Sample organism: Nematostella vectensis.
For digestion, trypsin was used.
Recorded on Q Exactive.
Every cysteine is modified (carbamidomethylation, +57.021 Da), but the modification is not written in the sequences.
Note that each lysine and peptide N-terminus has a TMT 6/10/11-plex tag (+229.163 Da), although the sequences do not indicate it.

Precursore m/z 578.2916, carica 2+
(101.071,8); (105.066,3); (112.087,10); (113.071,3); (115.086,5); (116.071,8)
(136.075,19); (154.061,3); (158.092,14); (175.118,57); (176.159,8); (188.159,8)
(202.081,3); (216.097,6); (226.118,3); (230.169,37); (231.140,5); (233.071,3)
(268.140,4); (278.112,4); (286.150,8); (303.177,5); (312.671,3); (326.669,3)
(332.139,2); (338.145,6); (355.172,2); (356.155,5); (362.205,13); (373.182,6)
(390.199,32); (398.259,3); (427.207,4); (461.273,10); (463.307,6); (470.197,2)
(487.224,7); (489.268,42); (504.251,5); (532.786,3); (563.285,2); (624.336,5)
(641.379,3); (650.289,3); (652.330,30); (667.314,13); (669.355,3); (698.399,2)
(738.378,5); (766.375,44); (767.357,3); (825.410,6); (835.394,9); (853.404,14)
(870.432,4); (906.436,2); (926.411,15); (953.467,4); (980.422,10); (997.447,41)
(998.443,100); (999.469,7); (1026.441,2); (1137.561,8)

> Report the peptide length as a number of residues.
It contains 7 residues.

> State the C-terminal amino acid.
It is arginine (R).

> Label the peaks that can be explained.
175.118 -> y1 +R; 303.177 -> y2 +Q; 504.251 -> y4 +NS; 667.314 -> y5 +Y; 390.199 -> b1 +C; 489.268 -> b2 +V; 652.330 -> b3 +Y; 766.375 -> b4 +N; 853.404 -> b5 +S; 158.092 -> y1-17; 286.150 -> y2-17; 373.182 -> y3-17; 487.224 -> y4-17; 650.289 -> y5-17; 835.394 -> b5-18; 362.205 -> a1; 461.273 -> a2; 624.336 -> a3; 738.378 -> a4; 825.410 -> a5; 202.081 -> int. NS; 216.097 -> int. SQ; 278.112 -> int. YN; 101.071 -> imm(Q); 112.087 -> imm(R-17); 136.075 -> imm(Y); 230.169 -> whole tag

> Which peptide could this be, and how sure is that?
CVYNSQR
Probability: 0.99

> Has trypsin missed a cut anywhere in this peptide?
There are none.

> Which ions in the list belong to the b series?
b1, b2, b3, b4 and b5.

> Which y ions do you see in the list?
y1, y2, y4 and y5.